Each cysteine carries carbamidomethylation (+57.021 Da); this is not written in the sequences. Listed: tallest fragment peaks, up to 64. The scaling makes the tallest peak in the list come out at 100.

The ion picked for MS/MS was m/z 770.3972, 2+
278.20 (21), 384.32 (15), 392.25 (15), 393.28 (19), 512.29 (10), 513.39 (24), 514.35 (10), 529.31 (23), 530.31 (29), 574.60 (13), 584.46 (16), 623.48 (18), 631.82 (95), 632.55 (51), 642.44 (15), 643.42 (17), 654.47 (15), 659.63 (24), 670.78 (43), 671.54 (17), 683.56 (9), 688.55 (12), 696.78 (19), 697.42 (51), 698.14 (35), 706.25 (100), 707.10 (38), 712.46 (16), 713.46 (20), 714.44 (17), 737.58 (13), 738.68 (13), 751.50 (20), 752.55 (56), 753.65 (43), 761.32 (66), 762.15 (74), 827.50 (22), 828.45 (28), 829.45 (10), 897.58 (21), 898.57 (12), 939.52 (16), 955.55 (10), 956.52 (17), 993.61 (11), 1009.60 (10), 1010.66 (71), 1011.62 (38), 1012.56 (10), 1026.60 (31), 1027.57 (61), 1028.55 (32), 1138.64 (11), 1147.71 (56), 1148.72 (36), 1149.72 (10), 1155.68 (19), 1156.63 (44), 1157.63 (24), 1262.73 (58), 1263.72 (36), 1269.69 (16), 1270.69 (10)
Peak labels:
| m/z | ion |
|---|---|
| 278.20 | y2+ +MK |
| 392.25 | y3+ +N |
| 529.31 | y4+ +H |
| 642.44 | y5+ +L |
| 713.46 | y6+ +A |
| 828.45 | y7+ +N[+0.9840] |
| 956.52 | y8+ +Q |
| 1027.57 | y9+ +A |
| 1156.63 | y10+ +E |
| 1269.69 | y11+ +L |
| 670.78 | y12++ +A |
| 384.32 | b4+ |
| 513.39 | b5+ +E |
| 584.46 | b6+ +A |
| 712.46 | b7+ +Q |
| 827.50 | b8+ +N[+0.9840] |
| 1262.73 | b12+ |
| 512.29 | y4-NH3+ |
| 939.52 | y8-NH3+ |
| 1009.60 | y9-H2O+ |
| 1138.64 | y10-H2O+ |
| 993.61 | b10-H2O+ |
| 697.42 | b13++ or y13-H2O++ |
| 761.32 | prec-H2O++ |
| 829.45 | y7+ isotope |
| 1028.55 | y9+ isotope |
| 1157.63 | y10+ isotope |
| 1263.72 | b12+ isotope |
| 1270.69 | y11+ isotope |
Proposed peptide: KAALEAQN[+0.9840]ALHNMK (toss-up, 55%); alternatively KAALEAQNALHN[+0.9840]MK (toss-up, 40%)
Same sequence; the site is what is uncertain.
From protein: CUGBP Elav-like family member 1 (CELF1, Q92879) | Protein's organism: Homo sapiens | Neutral mass: 1538.780 Da

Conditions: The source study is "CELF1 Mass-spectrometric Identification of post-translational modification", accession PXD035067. Source species: Homo sapiens. Recorded for this sample: strain: MCF-10A; material: cells, GFP-CELF1 immunoprecipitate gel band; genotype: overexpression of GFP-tagged wild-type CELF1; extract: trypsin digest. Enzymatic digestion was performed using trypsin. Mass spectrometer Orbitrap Fusion Lumos, fragmentation CID. The fragment scans are low resolution (about ±0.5 m/z).